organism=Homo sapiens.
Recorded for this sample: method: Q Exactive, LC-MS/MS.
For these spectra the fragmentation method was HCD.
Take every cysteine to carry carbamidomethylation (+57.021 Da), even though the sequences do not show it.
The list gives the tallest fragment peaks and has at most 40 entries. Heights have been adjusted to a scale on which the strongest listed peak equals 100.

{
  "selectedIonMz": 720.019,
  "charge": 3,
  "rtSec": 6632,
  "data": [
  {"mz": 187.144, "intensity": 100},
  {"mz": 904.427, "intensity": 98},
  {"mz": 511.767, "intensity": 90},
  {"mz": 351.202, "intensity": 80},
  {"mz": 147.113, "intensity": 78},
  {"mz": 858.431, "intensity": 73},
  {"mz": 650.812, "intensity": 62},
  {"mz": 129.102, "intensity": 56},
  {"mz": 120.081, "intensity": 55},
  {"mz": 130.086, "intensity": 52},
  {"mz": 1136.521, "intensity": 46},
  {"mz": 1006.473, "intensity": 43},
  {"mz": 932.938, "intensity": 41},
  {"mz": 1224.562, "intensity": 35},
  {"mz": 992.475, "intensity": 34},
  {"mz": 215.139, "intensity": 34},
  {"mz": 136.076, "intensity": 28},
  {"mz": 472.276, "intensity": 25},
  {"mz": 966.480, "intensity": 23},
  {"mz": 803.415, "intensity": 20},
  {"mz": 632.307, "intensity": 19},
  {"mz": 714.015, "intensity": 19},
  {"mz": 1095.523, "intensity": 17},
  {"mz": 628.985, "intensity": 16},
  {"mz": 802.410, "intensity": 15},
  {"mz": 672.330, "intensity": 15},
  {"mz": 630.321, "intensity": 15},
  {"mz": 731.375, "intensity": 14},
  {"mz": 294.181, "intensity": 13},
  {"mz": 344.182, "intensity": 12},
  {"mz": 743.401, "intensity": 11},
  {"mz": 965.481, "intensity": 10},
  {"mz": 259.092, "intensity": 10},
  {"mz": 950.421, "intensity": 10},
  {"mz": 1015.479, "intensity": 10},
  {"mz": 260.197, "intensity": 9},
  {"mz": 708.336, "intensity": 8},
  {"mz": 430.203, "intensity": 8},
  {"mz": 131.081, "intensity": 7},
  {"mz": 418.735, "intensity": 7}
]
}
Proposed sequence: SADRTVIDYN[+0.9840]GERTLDGFK
Probability correct: 99%
Formula: C92H144N26O34 | Calculated monoisotopic mass: 2157.0338 Da | Share of listed intensity explained: 78% | Cleavages seen: 10 of 18 | Order taken from the database: S1-D3, T5-V6, Y9-N10, G11-E12, R13-D16
Fragment annotation: 120.081 -> immonium F | 129.102 -> y1-18 | 130.086 -> y1-17 | 131.081 -> a2 | 136.076 -> immonium Y | 147.113 -> y1 | 187.144 -> int. TL-28 | 215.139 -> int. TL | 294.181 -> y2 | 351.202 -> y3 | 418.735 -> y7^2+ | 430.203 -> b4 | 511.767 -> y9^2+ | 628.985 -> y16^3+ | 630.321 -> b6 | 650.812 -> y11^2+ | 714.015 -> precursor-18^3+ | 743.401 -> b7 | 858.431 -> b8 | 904.427 -> b16^2+ | 932.938 -> b17^2+ | 1006.473 -> b18^2+ | 1136.521 -> b10